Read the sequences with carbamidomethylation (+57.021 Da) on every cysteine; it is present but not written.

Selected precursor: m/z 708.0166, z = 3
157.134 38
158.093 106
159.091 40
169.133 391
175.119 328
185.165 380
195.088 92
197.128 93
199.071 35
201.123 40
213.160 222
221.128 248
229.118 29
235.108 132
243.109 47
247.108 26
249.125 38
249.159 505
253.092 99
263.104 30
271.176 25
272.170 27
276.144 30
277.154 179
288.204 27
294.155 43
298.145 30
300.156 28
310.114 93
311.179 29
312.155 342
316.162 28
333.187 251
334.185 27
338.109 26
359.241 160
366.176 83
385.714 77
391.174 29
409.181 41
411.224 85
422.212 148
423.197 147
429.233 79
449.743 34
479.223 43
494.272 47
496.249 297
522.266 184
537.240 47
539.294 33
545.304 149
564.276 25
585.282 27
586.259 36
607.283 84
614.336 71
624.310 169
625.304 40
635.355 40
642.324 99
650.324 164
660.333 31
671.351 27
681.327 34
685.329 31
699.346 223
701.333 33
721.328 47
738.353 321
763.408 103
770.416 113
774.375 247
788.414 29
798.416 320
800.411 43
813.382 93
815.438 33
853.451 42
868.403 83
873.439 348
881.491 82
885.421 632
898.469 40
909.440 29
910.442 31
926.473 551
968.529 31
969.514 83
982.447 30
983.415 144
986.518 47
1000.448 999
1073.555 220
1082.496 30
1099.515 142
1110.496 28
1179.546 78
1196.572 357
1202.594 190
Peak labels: 175.119 [y1 +R], 333.187 [y3 +GT], 496.249 [y4 +Y], 624.310 [y5 +Q], 738.353 [y6 +N], 885.421 [y7 +F], 1000.448 [y8 +D], 1099.515 [y9 +V], 1196.572 [y10 +P], 277.154 [b2 +YL], 642.324 [b5 +LDH], 699.346 [b6 +G], 798.416 [b7 +V], 926.473 [b8 +Q], 158.093 [y1-17], 316.162 [y3-17], 479.223 [y4-17], 607.283 [y5-17], 721.328 [y6-17], 983.415 [y8-17], 1082.496 [y9-17], 1179.546 [y10-17], 909.440 [b8-17], 249.159 [a2], 671.351 [a6], 770.416 [a7], 169.133 [internal PV-28], 195.088 [internal HG], 197.128 [internal PV], 201.123 [internal LD-28], 229.118 [internal LD], 235.108 [internal DF-28], 243.109 [internal NQ], 253.092 [internal DH], 263.104 [internal DF], 294.155 [internal HGV], 310.114 [internal DHG], 312.155 [internal PVD], 366.176 [internal LDH], 409.181 [internal DHGV], 422.212 [internal HGVQ], 423.197 [internal LDHG], 910.442 [b8-17 isotope]
Plausible peptides:
  YLLDHGVQPVDFNQYGTR (99%)
Theoretical neutral mass: 2121.0280 Da
Precursor error: +0.0 ppm
Matched intensity: 64%
Bond coverage: 13 of 17
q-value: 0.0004

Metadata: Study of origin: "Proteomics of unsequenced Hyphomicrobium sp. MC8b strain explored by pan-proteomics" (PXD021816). Taxon: Hyphomicrobium sp. MC8b. enzyme=trypsin. Mass spectrometer: Q Exactive HF.